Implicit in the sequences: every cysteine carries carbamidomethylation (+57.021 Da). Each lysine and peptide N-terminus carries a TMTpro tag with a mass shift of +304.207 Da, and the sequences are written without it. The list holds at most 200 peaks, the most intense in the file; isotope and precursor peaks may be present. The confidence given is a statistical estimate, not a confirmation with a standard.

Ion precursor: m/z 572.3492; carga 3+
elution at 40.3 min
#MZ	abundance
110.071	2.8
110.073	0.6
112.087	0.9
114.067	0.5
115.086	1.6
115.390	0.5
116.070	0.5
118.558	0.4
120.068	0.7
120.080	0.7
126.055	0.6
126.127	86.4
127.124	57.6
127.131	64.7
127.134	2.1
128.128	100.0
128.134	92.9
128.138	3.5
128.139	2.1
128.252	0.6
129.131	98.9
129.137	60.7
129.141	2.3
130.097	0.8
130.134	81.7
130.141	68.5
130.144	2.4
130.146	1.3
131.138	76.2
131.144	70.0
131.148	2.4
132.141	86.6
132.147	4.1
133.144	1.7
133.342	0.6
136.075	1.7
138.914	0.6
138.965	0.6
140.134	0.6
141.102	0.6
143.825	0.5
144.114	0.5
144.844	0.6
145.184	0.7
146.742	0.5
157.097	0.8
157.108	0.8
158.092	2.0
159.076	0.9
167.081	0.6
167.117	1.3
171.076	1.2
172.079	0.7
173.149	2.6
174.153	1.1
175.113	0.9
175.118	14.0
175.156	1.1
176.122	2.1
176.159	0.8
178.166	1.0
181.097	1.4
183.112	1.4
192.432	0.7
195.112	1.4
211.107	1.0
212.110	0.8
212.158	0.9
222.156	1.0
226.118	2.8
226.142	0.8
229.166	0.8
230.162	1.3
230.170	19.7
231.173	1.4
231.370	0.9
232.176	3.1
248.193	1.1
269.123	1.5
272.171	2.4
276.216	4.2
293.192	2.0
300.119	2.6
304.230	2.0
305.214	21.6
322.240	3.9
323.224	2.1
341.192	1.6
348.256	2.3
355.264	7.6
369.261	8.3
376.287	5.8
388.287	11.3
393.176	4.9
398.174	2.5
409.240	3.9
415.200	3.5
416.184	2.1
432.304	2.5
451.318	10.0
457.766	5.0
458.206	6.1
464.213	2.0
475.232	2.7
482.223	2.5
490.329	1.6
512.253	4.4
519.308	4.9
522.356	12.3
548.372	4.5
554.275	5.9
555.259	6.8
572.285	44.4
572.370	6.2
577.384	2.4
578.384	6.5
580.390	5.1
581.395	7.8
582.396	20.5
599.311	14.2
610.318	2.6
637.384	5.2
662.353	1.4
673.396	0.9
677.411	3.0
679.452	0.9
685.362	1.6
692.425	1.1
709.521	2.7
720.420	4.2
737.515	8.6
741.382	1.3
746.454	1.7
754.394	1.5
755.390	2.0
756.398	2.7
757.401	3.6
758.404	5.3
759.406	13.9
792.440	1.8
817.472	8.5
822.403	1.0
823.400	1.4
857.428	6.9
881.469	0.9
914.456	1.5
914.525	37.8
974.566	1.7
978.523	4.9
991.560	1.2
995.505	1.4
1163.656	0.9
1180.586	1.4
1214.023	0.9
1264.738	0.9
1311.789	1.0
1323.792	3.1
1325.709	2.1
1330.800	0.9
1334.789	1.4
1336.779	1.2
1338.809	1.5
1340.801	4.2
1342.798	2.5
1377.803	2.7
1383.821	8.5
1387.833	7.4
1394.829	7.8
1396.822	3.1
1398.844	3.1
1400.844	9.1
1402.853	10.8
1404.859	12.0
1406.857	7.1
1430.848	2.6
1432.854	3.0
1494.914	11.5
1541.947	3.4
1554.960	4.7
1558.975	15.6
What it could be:
* KPPM(+15.99)DAK - 0.90
Mods: oxidation on M4
Chemical formula: C58[13C]21H134N12[15N]6O20S
Precursor mass error: -0.7 ppm
Share of listed intensity explained: 68%
Cleavages seen: 5 of 6
Observed mass: 1714.026 Da
Assignments: 451.318 y1 | 522.356 y2 | 637.384 y3 | 881.469 y5 | 978.523 y6 | 737.515 b1 | 369.261 b1^2+ | 720.420 y4-64 | 817.472 y5-64 | 914.525 y6-64 | 709.521 a1 | 305.214 whole tag | 126.127 tag reporter | 127.124 tag reporter | 127.131 tag reporter | 127.134 tag reporter | 128.128 tag reporter | 128.134 tag reporter | 128.138 tag reporter | 128.139 tag reporter | 129.131 tag reporter | 129.137 tag reporter | 129.141 tag reporter | 130.134 tag reporter | 130.141 tag reporter | 130.144 tag reporter | 130.146 tag reporter | 131.138 tag reporter | 131.144 tag reporter | 131.148 tag reporter | 132.141 tag reporter | 132.147 tag reporter | 133.144 tag reporter

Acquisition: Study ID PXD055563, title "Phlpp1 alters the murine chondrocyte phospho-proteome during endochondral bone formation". This sample is of Mus musculus origin. Experimental condition: material: chondrocytes; extract: total protein (unenriched); fraction: 01. Digestion: trypsin. The instrument in this experiment was Orbitrap Fusion Lumos.